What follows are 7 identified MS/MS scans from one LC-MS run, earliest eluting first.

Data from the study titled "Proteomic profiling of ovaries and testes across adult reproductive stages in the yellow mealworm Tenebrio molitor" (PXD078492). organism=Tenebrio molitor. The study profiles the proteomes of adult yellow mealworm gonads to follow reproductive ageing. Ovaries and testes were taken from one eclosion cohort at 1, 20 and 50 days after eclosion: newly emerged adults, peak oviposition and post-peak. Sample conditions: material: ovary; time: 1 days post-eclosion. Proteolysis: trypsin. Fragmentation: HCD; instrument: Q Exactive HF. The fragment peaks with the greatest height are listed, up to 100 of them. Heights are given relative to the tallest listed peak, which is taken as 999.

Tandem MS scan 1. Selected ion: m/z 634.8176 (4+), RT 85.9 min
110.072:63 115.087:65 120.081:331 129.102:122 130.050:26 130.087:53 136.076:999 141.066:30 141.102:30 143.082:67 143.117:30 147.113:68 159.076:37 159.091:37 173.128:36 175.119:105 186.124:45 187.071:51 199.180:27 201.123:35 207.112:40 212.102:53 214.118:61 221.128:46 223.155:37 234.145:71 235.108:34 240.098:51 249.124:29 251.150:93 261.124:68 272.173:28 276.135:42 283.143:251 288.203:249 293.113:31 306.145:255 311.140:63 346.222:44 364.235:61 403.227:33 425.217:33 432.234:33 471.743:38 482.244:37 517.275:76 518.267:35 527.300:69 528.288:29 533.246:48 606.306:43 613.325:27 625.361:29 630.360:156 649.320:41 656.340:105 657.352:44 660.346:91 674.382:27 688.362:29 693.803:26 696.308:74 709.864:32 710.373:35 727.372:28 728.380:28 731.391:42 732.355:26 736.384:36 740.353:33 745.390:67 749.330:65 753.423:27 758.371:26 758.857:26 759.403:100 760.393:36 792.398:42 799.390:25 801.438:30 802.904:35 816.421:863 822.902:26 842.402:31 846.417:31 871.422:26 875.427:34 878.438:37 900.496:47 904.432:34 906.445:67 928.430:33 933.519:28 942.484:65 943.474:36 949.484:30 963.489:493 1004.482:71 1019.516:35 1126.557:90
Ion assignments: 147.113 (y1) | 234.145 (y2) | 933.519 (y8) | 709.864 (y12++) | 745.390 (y13++) | 802.904 (y14++) | 846.417 (y15++) | 799.390 (y21+++) | 251.150 (b2) | 364.235 (b3) | 527.300 (b4) | 656.340 (b5) | 727.372 (b6) | 842.402 (b7) | 129.102 (y1-H2O) | 130.087 (y1-NH3) | 736.384 (y13-H2O++) | 346.222 (b3-H2O) | 223.155 (a2) | 110.072 (immonium H) | 136.076 (immonium Y) | 728.380 (b6 M+1)
Top hit: HLIYEADSDADEQLTKDEILSK at M+3 (0.98)
Theoretical neutral mass: 2532.2231 Da; Explained intensity: 27%; Bonds covered: 13 of 21; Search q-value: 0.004

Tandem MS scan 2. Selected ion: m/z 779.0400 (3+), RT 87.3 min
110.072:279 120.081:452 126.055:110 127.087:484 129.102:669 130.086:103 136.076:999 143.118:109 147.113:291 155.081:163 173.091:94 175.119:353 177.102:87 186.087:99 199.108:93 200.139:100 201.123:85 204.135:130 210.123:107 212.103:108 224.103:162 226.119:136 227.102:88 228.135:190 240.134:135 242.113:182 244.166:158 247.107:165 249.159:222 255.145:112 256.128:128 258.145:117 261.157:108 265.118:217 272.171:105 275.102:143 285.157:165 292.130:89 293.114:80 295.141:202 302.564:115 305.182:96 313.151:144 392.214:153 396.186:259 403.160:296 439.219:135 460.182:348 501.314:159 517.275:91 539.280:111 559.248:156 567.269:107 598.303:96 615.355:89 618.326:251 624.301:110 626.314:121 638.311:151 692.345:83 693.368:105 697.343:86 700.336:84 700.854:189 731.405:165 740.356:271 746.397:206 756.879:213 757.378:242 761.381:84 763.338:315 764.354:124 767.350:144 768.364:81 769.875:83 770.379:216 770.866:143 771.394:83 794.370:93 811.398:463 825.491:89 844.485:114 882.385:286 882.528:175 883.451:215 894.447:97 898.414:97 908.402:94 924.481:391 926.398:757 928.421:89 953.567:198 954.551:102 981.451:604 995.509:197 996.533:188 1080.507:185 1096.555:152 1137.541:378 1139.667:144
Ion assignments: 147.113 (y1) | 204.135 (y2) | 305.182 (y3) | 392.214 (y4) | 539.280 (y5) | 626.314 (y6) | 740.356 (y7) | 811.398 (y8) | 924.481 (y9) | 995.509 (y10) | 1096.555 (y11) | 559.248 (b7) | 763.338 (b9) | 926.398 (b10) | 898.414 (b20++) | 129.102 (y1-H2O) | 130.086 (y1-NH3) | 794.370 (y8-NH3) | 199.108 (b2-NH3) | 255.145 (b3-H2O) | 256.128 (b3-NH3) | 313.151 (b4-NH3) | 224.103 (internal-PGS-H2O) | 242.113 (internal-PGS) | 120.081 (immonium F) | 136.076 (immonium Y)
Top hit: KSGGGGDGFYPGSATAIANSFSTGK at M+1 (0.99)
Theoretical neutral mass: 2333.0924 Da; Explained intensity: 36%; Bonds covered: 14 of 24; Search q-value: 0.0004

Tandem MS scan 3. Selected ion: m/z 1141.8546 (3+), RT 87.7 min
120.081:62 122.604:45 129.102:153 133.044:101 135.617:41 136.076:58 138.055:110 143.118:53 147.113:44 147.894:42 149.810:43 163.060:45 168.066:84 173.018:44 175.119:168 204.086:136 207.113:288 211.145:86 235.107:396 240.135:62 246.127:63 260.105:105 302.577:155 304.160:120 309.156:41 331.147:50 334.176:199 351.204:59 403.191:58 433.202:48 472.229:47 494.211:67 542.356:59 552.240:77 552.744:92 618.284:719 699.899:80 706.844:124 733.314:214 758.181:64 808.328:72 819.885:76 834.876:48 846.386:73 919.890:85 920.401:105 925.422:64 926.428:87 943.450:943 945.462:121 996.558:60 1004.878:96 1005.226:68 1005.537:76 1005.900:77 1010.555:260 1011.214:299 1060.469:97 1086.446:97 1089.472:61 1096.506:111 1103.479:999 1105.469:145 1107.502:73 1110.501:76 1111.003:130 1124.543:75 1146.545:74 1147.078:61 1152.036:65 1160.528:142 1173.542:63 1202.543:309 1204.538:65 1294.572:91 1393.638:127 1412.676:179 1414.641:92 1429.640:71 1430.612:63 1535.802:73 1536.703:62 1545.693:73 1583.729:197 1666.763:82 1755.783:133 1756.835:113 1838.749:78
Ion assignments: 175.119 (y1) | 304.160 (y2) | 433.202 (y3) | 618.284 (y5) | 733.314 (y6) | 846.386 (y7) | 943.450 (y8) | 472.229 (y8++) | 1103.479 (y9) | 552.240 (y9++) | 1202.543 (y10) | 1412.676 (y12) | 706.844 (y12++) | 1583.729 (y15) | 1755.783 (y17) | 235.107 (b2) | 334.176 (b3) | 494.211 (b4) | 808.328 (b8) | 1294.572 (b12) | 1393.638 (b13) | 1666.763 (b15) | 919.890 (b17++) | 1110.501 (b22++) | 925.422 (y8-H2O) | 926.428 (y8-NH3) | 1086.446 (y9-NH3) | 207.113 (a2) | 211.145 (internal-PL) | 260.105 (internal-VC(cam)) | 120.081 (immonium F) | 133.044 (immonium C(cam)) | 552.744 (y9++ M+1) | 1111.003 (b22++ M+1)
Top hit: SFVC(cam)AGGEKDKDVC(cam)IGDGGGPLVC(cam)PIDGQEER at M+2 (0.99)
Theoretical neutral mass: 3420.5384 Da; Explained intensity: 59%; Bonds covered: 18 of 31; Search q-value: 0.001

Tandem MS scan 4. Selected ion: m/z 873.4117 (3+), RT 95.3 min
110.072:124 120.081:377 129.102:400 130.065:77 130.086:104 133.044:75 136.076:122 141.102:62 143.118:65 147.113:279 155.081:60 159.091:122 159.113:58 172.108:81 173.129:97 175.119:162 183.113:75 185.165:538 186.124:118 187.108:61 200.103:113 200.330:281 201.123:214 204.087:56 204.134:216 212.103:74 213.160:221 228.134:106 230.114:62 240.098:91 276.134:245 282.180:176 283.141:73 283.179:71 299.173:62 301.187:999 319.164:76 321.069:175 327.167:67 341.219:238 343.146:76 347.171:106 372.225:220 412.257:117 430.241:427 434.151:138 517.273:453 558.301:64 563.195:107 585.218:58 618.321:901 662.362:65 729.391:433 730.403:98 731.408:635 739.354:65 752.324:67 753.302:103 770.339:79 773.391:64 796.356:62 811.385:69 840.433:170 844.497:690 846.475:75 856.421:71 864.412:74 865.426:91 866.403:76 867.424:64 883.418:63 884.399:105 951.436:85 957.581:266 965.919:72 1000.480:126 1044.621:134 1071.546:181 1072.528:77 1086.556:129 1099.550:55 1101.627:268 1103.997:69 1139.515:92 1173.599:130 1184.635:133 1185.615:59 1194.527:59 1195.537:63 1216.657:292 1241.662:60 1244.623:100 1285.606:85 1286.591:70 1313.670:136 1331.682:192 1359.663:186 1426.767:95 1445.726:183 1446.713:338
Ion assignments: 147.113 (y1) | 204.134 (y2) | 301.187 (y3) | 372.225 (y4) | 558.301 (y5) | 840.433 (y8) | 1000.480 (y9) | 1099.550 (y10) | 1285.606 (y12) | 884.399 (y16++) | 965.919 (y17++) | 213.160 (b2) | 341.219 (b3) | 412.257 (b4) | 129.102 (y1-H2O) | 130.086 (y1-NH3) | 186.124 (y2-H2O) | 187.108 (y2-NH3) | 283.179 (y3-H2O) | 1194.527 (y21-NH3++) | 185.165 (a2) | 283.141 (internal-PAN) | 299.173 (internal-VQA) | 347.171 (internal-QAF) | 110.072 (immonium H) | 120.081 (immonium F) | 133.044 (immonium C(cam)) | 136.076 (immonium Y) | 159.091 (immonium W)
Top hit: LVQAFQYTDEHGEVC(cam)PANWAPGK at M+1 (0.99)
Theoretical neutral mass: 2616.2067 Da; Explained intensity: 33%; Bonds covered: 14 of 22; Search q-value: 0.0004

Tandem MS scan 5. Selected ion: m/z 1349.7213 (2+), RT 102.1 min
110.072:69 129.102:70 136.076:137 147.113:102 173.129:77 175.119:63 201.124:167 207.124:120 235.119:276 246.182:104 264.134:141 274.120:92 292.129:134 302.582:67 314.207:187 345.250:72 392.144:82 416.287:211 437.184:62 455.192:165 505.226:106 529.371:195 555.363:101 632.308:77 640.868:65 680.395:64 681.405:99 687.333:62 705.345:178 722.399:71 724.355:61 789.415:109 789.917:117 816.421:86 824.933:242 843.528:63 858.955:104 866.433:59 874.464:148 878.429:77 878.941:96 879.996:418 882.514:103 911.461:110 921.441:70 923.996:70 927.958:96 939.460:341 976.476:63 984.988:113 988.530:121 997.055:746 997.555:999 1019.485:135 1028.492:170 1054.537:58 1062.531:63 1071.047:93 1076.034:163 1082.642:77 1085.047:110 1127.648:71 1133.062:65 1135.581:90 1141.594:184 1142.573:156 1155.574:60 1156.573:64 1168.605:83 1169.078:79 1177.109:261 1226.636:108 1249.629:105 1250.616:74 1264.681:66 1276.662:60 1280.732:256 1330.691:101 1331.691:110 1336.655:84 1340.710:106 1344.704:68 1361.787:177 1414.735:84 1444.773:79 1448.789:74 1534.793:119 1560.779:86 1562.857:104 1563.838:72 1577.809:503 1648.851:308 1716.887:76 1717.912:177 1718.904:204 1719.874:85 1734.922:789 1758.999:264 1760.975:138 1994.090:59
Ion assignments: 147.113 (y1) | 246.182 (y2) | 345.250 (y3) | 416.287 (y4) | 529.371 (y5) | 843.528 (y8) | 1361.787 (y13) | 681.405 (y13++) | 1562.857 (y15) | 1758.999 (y17) | 879.996 (y17++) | 997.055 (y19++) | 201.124 (b2) | 314.207 (b3) | 705.345 (b6) | 939.460 (b8) | 1135.581 (b10) | 1249.629 (b11) | 1336.655 (b12) | 878.429 (b16++) | 927.958 (b17++) | 984.988 (b18++) | 1028.492 (b19++) | 1085.047 (b20++) | 1141.594 (b21++) | 1177.109 (b22++) | 1226.636 (b23++) | 129.102 (y1-H2O) | 988.530 (y19-NH3++) | 687.333 (b6-H2O) | 921.441 (b8-H2O) | 976.476 (b18-NH3++) | 1019.485 (b19-H2O++) | 1076.034 (b20-H2O++) | 1133.062 (b21-NH3++) | 173.129 (a2) | 911.461 (a8) | 1340.710 (precursor-NH3++) | 207.124 (internal-PH-CO) | 235.119 (internal-PH) | 392.144 (internal-FED) | 505.226 (internal-IFED) | 110.072 (immonium H) | 997.555 (y19++ M+1)
Top hit: SIIFEDPHPVNSPHANVNSILAVVK at M+1 (0.99)
Theoretical neutral mass: 2696.4286 Da; Explained intensity: 52%; Bonds covered: 16 of 24; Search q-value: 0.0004

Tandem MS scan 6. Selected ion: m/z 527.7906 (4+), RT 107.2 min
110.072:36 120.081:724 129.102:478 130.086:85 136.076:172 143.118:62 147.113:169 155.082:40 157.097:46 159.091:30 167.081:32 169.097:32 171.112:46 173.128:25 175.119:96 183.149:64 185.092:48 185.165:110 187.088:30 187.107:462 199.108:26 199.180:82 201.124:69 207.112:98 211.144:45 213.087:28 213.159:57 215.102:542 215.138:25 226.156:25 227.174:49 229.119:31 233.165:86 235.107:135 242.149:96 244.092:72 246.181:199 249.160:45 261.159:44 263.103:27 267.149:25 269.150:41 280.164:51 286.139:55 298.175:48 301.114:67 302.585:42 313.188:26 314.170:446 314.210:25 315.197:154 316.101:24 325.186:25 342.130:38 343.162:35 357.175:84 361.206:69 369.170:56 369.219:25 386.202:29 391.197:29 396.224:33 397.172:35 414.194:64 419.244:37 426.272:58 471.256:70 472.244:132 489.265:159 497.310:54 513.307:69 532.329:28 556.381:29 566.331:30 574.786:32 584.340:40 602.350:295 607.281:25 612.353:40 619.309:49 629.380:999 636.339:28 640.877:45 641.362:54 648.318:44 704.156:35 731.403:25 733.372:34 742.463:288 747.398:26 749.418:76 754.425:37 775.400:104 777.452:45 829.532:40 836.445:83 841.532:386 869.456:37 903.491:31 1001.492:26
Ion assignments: 147.113 (y1) | 246.181 (y2) | 361.206 (y3) | 489.265 (y4) | 602.350 (y5) | 749.418 (y6) | 836.445 (y7) | 263.103 (b2) | 391.197 (b3) | 619.309 (b5) | 775.400 (b7) | 903.491 (b8) | 129.102 (y1-H2O) | 130.086 (y1-NH3) | 471.256 (y4-H2O) | 472.244 (y4-NH3) | 584.340 (y5-H2O) | 731.403 (y6-H2O) | 235.107 (a2) | 747.398 (a7) | 280.164 (internal-PSL-H2O) | 286.139 (internal-VEG) | 298.175 (internal-PSL) | 313.188 (internal-KPS) | 343.162 (internal-QDV) | 357.175 (internal-LQD) | 426.272 (internal-KPSL) | 120.081 (immonium F)
Top hit: DFKVEGVKPSLASFLQDVK at M+1 (0.99)
Theoretical neutral mass: 2106.1361 Da; Explained intensity: 35%; Bonds covered: 12 of 18; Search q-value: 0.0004

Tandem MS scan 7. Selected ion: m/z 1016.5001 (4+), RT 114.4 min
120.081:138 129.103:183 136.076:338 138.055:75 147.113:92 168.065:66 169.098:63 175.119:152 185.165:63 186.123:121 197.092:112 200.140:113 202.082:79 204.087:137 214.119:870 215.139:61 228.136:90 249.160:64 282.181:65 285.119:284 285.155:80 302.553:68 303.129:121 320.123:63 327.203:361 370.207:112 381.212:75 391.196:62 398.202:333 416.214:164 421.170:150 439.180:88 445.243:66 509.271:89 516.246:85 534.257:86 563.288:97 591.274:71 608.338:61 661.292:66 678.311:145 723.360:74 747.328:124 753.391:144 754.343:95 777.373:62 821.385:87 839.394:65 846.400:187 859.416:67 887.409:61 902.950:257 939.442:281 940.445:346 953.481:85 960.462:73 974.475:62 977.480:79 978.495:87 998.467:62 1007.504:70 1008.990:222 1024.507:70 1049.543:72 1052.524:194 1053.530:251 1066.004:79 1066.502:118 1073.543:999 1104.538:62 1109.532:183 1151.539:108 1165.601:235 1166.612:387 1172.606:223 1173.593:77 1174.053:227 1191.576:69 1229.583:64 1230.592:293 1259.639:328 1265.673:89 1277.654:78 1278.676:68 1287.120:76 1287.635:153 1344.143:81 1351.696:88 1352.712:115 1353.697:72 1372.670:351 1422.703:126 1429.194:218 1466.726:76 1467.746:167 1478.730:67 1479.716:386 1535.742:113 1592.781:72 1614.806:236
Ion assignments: 175.119 (y1) | 1049.543 (y9) | 753.391 (y12++) | 859.416 (y14++) | 902.950 (y15++) | 960.462 (y16++) | 1008.990 (y17++) | 1066.004 (y18++) | 1109.532 (y19++) | 1174.053 (y20++) | 1230.592 (y21++) | 1287.120 (y22++) | 1344.143 (y23++) | 1372.670 (y24++) | 1429.194 (y25++) | 1478.730 (y26++) | 1535.742 (y27++) | 214.119 (b2) | 327.203 (b3) | 197.092 (b2-NH3) | 186.123 (a2) | 285.155 (internal-GIN) | 391.196 (internal-NLY) | 136.076 (immonium Y) | 1066.502 (y18++ M+1)
Top hit: VNLYSEDGINVLGNLIESNPDSPDRHYYGALHVYAR at M+2 (0.85) / VNLYSEDGIN(deam)VLGNLIESNPDSPDRHYYGALHVYAR at M+1 (0.15)
The 1 Da shift has two readings: isotope or deamidation.
Theoretical neutral mass: 4059.9715 Da; Explained intensity: 32%; Bonds covered: 19 of 35; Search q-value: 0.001